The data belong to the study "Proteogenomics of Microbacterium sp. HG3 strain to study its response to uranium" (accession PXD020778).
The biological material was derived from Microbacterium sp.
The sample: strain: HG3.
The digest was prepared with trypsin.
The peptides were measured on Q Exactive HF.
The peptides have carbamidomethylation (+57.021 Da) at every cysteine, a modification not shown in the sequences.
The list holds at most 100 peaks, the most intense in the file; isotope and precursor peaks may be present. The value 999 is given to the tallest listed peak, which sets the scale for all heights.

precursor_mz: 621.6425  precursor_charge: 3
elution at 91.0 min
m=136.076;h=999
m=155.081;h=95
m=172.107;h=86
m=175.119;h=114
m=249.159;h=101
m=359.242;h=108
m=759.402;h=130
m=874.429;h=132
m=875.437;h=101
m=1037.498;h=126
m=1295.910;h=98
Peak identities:
- 175.119: y(1)
- 359.242: y(3)
- 759.402: y(7)
- 874.429: y(8)
- 1037.498: y(9)
- 136.076: imm(Y)
- 875.437: y(8) 13C
Best hit: VGADDAAILYDGDLDALR
Estimated probability: 90%
Modifications: none
Calculated monoisotopic mass: 1861.9058 Da
Precursor error: -0.1 ppm
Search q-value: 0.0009
Source protein: PfkB family carbohydrate kinase (NMQ05_03950, A0ACD4B8H0)
Observed mass: 1861.906 Da
Order taken from the database: V1-L9, G12-D15, A16-L17